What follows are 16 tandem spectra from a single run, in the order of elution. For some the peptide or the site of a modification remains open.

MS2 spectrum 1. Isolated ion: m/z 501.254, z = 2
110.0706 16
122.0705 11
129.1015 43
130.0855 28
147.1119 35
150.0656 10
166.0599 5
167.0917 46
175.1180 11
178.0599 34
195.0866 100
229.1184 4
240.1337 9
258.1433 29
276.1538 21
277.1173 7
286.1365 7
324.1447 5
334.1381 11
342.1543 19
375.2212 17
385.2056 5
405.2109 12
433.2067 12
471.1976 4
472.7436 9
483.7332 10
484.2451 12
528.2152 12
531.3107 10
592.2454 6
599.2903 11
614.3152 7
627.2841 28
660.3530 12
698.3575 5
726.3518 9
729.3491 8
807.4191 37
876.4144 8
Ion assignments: 147.1119: y1; 276.1538: y2; 375.2212: y3; 531.3107: y5; 660.3530: y6; 807.4191: y7; 472.7436: y8++; 195.0866: b2; 342.1543: b3; 471.1976: b4; 528.2152: b5; 627.2841: b6; 726.3518: b7; 129.1015: y1-H2O; 130.0855: y1-NH3; 258.1433: y2-H2O; 324.1447: b3-H2O; 167.0917: a2; 599.2903: a6; 698.3575: a7; 229.1184: int. VE; 277.1173: int. FE; 286.1365: int. EGV; 334.1381: int. FEG; 385.2056: int. EGVV; 433.2067: int. FEGV; 110.0706: immonium H
Leading candidate: GHFEGVVEK
Confidence: near certain, 99%

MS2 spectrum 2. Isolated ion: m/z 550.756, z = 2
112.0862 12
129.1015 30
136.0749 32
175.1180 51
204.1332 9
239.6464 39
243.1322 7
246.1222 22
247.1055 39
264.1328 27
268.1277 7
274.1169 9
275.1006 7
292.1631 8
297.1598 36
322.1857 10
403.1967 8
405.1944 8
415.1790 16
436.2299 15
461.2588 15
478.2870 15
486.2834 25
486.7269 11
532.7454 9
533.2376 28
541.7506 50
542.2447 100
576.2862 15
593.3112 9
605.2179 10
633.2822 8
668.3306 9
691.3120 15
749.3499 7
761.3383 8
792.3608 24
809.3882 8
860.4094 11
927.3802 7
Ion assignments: 175.1180: y1; 478.2870: y3; 593.3112: y4; 297.1598: y4++; 809.3882: y6; 405.1944: y6++; 486.7269: y7++; 461.2588: y3-NH3; 576.2862: y4-NH3; 691.3120: y5-NH3; 792.3608: y6-NH3; 274.1169: b2-H2O; 275.1006: b2-NH3; 605.2179: b5-H2O; 264.1328: a2; 541.7506: precursor-H2O++; 542.2447: precursor-NH3++; 112.0862: immonium R-NH3; 136.0749: immonium Y
Leading candidate: QYTDDFRR
Confidence: near certain, 98%

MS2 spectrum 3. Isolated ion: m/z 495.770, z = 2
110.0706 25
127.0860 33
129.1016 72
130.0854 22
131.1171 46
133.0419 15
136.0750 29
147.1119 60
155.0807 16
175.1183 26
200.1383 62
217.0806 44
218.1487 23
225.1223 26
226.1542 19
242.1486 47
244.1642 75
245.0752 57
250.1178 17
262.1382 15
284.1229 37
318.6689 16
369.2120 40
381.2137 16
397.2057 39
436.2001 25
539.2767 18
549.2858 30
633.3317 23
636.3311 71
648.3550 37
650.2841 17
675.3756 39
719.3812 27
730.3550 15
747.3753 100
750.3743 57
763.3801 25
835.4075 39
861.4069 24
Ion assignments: 147.1119: y1; 244.1642: y2; 633.3317: b5; 747.3753: b6; 129.1016: y1-H2O; 130.0854: y1-NH3; 226.1542: y2-H2O; 730.3550: b6-NH3; 719.3812: a6
Leading candidate: RDIFTNPK
Confidence: very likely, 90%

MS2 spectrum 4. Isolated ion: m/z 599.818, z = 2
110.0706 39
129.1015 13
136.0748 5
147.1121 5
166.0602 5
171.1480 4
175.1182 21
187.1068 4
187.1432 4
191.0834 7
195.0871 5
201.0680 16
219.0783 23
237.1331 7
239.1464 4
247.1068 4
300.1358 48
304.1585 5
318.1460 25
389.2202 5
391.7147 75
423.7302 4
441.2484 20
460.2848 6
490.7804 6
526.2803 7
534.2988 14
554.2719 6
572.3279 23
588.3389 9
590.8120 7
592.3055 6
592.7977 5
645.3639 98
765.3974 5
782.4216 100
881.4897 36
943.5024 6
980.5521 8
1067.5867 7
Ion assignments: 175.1182: y1; 460.2848: y4; 588.3389: y5; 645.3639: y6; 782.4216: y7; 391.7147: y7++; 881.4897: y8; 441.2484: y8++; 980.5521: y9; 490.7804: y9++; 1067.5867: y10; 534.2988: y10++; 219.0783: b2; 318.1460: b3; 554.2719: b5; 765.3974: y7-NH3; 201.0680: b2-H2O; 300.1358: b3-H2O; 191.0834: a2; 526.2803: a5; 590.8120: precursor-H2O++; 187.1068: int. SV; 195.0871: int. HG; 237.1331: int. VH; 110.0706: immonium H
Leading candidate: MSVVHGQTAIR
Confidence: near certain, 99%

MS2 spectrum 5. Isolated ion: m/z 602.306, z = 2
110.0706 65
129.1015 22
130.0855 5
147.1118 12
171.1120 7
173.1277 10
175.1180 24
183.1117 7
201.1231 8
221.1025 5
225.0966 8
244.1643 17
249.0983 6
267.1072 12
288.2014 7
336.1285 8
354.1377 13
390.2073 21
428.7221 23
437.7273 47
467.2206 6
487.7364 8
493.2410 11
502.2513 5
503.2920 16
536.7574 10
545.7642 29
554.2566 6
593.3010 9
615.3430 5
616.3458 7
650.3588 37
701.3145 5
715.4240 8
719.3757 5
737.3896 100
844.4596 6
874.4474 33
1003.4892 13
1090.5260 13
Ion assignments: 175.1180: y1; 390.2073: y3; 503.2920: y4; 650.3588: y5; 737.3896: y6; 874.4474: y7; 437.7273: y7++; 1003.4892: y8; 502.2513: y8++; 1090.5260: y9; 545.7642: y9++; 201.1231: b2; 467.2206: b4; 554.2566: b5; 701.3145: b6; 719.3757: y6-H2O; 428.7221: y7-H2O++; 493.2410: y8-H2O++; 536.7574: y9-H2O++; 183.1117: b2-H2O; 173.1277: a2; 593.3010: precursor-H2O++; 225.0966: int. HS; 249.0983: int. EH-H2O; 267.1072: int. EH; 336.1285: int. SEH-H2O; 354.1377: int. SEH; 110.0706: immonium H
Leading candidate: ISEHSFISQR
Confidence: near certain, 99%

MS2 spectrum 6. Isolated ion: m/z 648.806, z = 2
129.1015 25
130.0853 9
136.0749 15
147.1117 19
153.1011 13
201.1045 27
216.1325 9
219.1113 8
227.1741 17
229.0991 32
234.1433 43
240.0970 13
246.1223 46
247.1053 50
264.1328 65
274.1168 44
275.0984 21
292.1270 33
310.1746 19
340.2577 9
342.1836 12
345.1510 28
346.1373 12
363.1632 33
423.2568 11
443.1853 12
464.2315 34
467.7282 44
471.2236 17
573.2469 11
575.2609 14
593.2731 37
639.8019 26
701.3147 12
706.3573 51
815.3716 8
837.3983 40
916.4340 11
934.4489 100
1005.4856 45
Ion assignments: 147.1117: y1; 234.1433: y2; 464.2315: y4; 593.2731: y5; 706.3573: y6; 837.3983: y7; 934.4489: y8; 467.7282: y8++; 1005.4856: y9; 292.1270: b2; 363.1632: b3; 129.1015: y1-H2O; 130.0853: y1-NH3; 216.1325: y2-H2O; 575.2609: y5-H2O; 274.1168: b2-H2O; 275.0984: b2-NH3; 345.1510: b3-H2O; 346.1373: b3-NH3; 443.1853: b4-NH3; 573.2469: b5-H2O; 815.3716: b7-H2O; 264.1328: a2; 639.8019: precursor-H2O++; 201.1045: int. PM-CO; 229.0991: int. PM; 342.1836: int. PMI; 471.2236: int. PMIE; 701.3147: int. PMIETE; 136.0749: immonium Y
Leading candidate: QYAPMIETESK
Confidence: near certain, 99%

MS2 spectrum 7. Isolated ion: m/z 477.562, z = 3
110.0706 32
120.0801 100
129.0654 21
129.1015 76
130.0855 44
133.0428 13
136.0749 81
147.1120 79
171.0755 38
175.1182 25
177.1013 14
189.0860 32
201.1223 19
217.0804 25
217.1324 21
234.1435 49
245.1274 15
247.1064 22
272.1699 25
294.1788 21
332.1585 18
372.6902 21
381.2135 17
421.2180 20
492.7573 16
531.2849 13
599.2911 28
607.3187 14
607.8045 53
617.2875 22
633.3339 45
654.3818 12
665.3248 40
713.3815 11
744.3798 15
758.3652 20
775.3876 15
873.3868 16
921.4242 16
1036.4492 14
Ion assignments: 147.1120: y1; 294.1788: y2; 492.7573: y7++; 607.8045: y9++; 217.0804: b2; 129.1015: y1-H2O; 130.0855: y1-NH3; 599.2911: y9-NH3++; 189.0860: a2; 120.0801: immonium F; 136.0749: immonium Y
Leading candidate: TDTELREEYFK
Confidence: near certain, 99%

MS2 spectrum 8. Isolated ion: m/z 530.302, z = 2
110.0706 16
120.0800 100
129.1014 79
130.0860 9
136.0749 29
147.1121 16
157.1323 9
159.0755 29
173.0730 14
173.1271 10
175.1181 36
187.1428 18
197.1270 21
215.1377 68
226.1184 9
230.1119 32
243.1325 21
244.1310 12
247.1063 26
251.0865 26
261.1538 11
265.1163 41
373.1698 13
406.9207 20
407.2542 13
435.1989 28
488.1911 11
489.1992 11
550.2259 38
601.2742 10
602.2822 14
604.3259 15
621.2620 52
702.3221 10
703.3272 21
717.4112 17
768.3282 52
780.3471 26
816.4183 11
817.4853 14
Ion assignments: 147.1121: y1; 261.1538: y2; 604.3259: y5; 717.4112: y6; 159.0755: b2; 230.1119: b3; 129.1014: y1-H2O; 130.0860: y1-NH3; 244.1310: y2-NH3; 373.1698: y3-NH3
Leading candidate: TGAIITIENK
Confidence: near certain, 99%
Probably co-isolated: EYFADMER [z=2] - 175.1181: y1; 435.1989: y3; 550.2259: y4; 621.2620: y5; 768.3282: y6

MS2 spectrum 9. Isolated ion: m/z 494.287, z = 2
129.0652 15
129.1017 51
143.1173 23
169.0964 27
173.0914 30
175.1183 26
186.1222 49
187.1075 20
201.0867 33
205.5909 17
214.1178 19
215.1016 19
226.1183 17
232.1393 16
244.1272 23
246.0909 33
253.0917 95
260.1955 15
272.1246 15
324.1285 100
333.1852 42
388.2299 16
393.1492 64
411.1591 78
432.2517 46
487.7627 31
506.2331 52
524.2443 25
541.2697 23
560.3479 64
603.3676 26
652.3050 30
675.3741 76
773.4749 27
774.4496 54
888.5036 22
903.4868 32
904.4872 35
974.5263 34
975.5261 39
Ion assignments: 260.1955: y2; 603.3676: y5; 773.4749: y7; 888.5036: y8; 215.1016: b2; 272.1246: b3; 129.1017: y1-H2O; 187.1075: a2; 244.1272: a3
Leading candidate: VDGIITEIK
Confidence: very likely, 90%
Probably co-isolated: DHASIQMNVAEVDKVTGR [z=4] - 175.1183: y1; 232.1393: y2; 253.0917: b2; 324.1285: b3; 333.1852: y3; 411.1591: b4; 432.2517: y4; 524.2443: b5; 560.3479: y5; 652.3050: b6; 675.3741: y6; 774.4496: y7; 903.4868: y8; 974.5263: y9

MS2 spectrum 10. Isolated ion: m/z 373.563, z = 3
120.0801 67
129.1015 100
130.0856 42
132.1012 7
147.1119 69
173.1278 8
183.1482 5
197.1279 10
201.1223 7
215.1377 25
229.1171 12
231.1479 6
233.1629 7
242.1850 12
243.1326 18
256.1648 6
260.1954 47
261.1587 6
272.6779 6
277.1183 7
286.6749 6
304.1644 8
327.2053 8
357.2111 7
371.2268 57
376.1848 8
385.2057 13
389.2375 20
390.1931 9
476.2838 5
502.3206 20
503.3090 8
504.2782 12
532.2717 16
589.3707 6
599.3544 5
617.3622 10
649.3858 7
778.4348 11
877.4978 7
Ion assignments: 147.1119: y1; 260.1954: y2; 389.2375: y3; 502.3206: y4; 649.3858: y5; 778.4348: y6; 877.4978: y7; 242.1850: b2; 617.3622: b5; 129.1015: y1-H2O; 130.0856: y1-NH3; 371.2268: y3-H2O; 599.3544: b5-H2O; 357.2111: b6-NH3++; 589.3707: a5; 201.1223: int. VE-CO; 215.1377: int. IE-CO; 229.1171: int. VE; 233.1629: int. FI-CO; 243.1326: int. IE; 261.1587: int. FI; 277.1183: int. EF; 376.1848: int. VEF; 504.2782: int. KVEF; 120.0801: immonium F
Leading candidate: IKVEFIEIK
Confidence: near certain, 99%

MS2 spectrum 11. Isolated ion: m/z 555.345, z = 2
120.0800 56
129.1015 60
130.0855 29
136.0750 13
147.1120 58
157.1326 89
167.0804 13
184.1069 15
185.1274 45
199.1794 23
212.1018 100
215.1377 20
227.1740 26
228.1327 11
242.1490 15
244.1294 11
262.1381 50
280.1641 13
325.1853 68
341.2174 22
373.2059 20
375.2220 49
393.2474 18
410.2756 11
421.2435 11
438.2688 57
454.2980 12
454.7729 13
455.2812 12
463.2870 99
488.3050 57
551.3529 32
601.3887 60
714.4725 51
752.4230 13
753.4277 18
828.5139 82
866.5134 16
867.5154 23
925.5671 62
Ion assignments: 147.1120: y1; 262.1381: y2; 375.2220: y3; 488.3050: y4; 601.3887: y5; 714.4725: y6; 828.5139: y7; 925.5671: y8; 463.2870: y8++; 185.1274: b2; 129.1015: y1-H2O; 130.0855: y1-NH3; 244.1294: y2-H2O; 454.7729: y8-NH3++; 157.1326: a2; 184.1069: int. PN-CO; 199.1794: int. LL-CO; 212.1018: int. PN; 227.1740: int. LL; 228.1327: int. NL; 325.1853: int. PNL; 341.2174: int. NLL; 438.2688: int. PNLL; 454.2980: int. NLLI; 455.2812: int. LILD; 551.3529: int. PNLLI
Leading candidate: IAPNLLILDK
Confidence: near certain, 99%

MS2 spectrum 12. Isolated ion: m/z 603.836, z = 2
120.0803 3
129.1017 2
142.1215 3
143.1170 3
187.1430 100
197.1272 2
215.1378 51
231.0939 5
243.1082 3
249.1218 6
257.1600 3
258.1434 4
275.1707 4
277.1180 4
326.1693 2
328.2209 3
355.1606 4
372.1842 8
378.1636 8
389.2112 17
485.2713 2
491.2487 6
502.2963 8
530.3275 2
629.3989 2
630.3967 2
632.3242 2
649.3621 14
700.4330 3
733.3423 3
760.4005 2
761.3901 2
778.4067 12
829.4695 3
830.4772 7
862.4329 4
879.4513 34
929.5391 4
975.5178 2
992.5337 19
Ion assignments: 275.1707: y2; 389.2112: y3; 502.2963: y4; 649.3621: y5; 778.4067: y6; 879.4513: y7; 992.5337: y8; 215.1378: b2; 328.2209: b3; 129.1017: y1-H2O; 257.1600: y2-H2O; 258.1434: y2-NH3; 372.1842: y3-NH3; 485.2713: y4-NH3; 760.4005: y6-H2O; 862.4329: y7-NH3; 197.1272: b2-H2O; 187.1430: a2; 231.0939: int. TE; 243.1082: int. NQ; 249.1218: int. EF-CO; 277.1180: int. EF; 378.1636: int. TEF; 491.2487: int. ITEF; 120.0803: immonium F
Leading candidate: TLITEFLNQK
Confidence: near certain, 99%

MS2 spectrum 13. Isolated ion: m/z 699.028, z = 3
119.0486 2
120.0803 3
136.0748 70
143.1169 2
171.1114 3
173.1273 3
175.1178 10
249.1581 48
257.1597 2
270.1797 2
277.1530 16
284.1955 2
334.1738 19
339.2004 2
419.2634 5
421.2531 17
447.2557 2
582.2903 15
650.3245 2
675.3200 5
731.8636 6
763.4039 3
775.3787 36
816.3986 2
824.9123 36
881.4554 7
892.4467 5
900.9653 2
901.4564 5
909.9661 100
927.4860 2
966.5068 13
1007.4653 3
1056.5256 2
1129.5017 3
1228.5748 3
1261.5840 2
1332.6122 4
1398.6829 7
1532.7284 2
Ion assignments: 175.1178: y1; 421.2531: y3; 650.3245: y5; 763.4039: y6; 892.4467: y7; 1007.4653: y8; 582.2903: y9++; 675.3200: y11++; 731.8636: y12++; 775.3787: y13++; 824.9123: y14++; 881.4554: y15++; 909.9661: y16++; 966.5068: y17++; 277.1530: b2; 334.1738: b3; 447.2557: b4; 257.1597: y2-NH3; 1261.5840: y10-NH3; 1332.6122: y11-NH3; 1532.7284: y13-NH3; 816.3986: y14-NH3++; 900.9653: y16-H2O++; 901.4564: y16-NH3++; 249.1581: a2; 419.2634: a4; 143.1169: int. LG-CO; 171.1114: int. LG; 270.1797: int. GLV; 284.1955: int. LGL; 120.0803: immonium F; 136.0748: immonium Y
Leading candidate: YLGLVSIADRDEINDFVR
Confidence: near certain, 99%

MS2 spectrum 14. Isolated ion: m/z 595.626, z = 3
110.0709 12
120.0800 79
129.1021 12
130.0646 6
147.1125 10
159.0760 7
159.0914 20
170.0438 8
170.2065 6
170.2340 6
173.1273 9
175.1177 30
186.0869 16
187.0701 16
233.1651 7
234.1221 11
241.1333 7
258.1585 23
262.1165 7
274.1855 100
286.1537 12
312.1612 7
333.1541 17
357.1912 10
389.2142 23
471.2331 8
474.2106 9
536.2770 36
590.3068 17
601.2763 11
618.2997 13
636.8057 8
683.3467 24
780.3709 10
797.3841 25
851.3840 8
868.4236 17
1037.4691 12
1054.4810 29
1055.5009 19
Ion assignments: 175.1177: y1; 274.1855: y2; 389.2142: y3; 536.2770: y4; 683.3467: y5; 797.3841: y6; 868.4236: y7; 1054.4810: y9; 286.1537: b2; 357.1912: b3; 471.2331: b4; 618.2997: b5; 780.3709: y6-NH3; 1037.4691: y9-NH3; 601.2763: b5-NH3; 258.1585: a2; 590.3068: a5; 159.0760: int. GE-CO; 186.0869: int. AN; 187.0701: int. GE; 234.1221: int. NF-CO; 262.1165: int. NF; 333.1541: int. ANF; 120.0800: immonium F; 159.0914: immonium W
Leading candidate: WVANFIGEANFFDVR
Confidence: near certain, 99%

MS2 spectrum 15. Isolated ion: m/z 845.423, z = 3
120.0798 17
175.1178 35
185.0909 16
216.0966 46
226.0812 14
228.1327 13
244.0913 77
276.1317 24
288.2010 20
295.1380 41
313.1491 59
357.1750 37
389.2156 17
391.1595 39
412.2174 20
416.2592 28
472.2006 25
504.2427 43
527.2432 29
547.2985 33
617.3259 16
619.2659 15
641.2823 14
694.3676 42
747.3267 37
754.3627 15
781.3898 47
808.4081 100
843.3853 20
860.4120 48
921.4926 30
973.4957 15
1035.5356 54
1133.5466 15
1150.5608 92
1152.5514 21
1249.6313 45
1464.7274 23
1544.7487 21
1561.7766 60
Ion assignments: 175.1178: y1; 288.2010: y2; 416.2592: y3; 547.2985: y4; 694.3676: y5; 808.4081: y6; 921.4926: y7; 1035.5356: y8; 1150.5608: y9; 1249.6313: y10; 1464.7274: y12; 1561.7766: y13; 781.3898: y13++; 244.0913: b2; 357.1750: b3; 472.2006: b4; 619.2659: b5; 747.3267: b6; 860.4120: b7; 973.4957: b8; 1544.7487: y13-NH3; 226.0812: b2-H2O; 843.3853: b7-NH3; 216.0966: a2; 185.0909: int. PS; 228.1327: int. QV; 276.1317: int. FQ; 295.1380: int. PSQ-H2O; 313.1491: int. PSQ; 389.2156: int. FQL; 391.1595: int. DFQ; 412.2174: int. PSQV; 504.2427: int. IDFQ; 527.2432: int. PSQVD; 641.2823: int. PSQVDN; 120.0798: immonium F
Leading candidate: NEIDFQLIPSQVDNLNFMQLR
Confidence: near certain, 99%

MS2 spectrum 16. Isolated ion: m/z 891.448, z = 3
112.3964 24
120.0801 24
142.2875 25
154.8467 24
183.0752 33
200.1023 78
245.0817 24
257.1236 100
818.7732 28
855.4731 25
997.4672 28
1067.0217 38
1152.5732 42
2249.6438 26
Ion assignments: 855.4731: y7; 1067.0217: y18++; 200.1023: b2; 257.1236: b3; 183.0752: b2-NH3; 120.0801: immonium F
Leading candidate: AQGIGIGDSIYEQDKIEFATEFLK
Confidence: toss-up, 60%
Other possibilities: anything else, toss-up, 40%

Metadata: Peptides were produced with trypsin as the protease. Instrument: Orbitrap Exploris 480, HCD.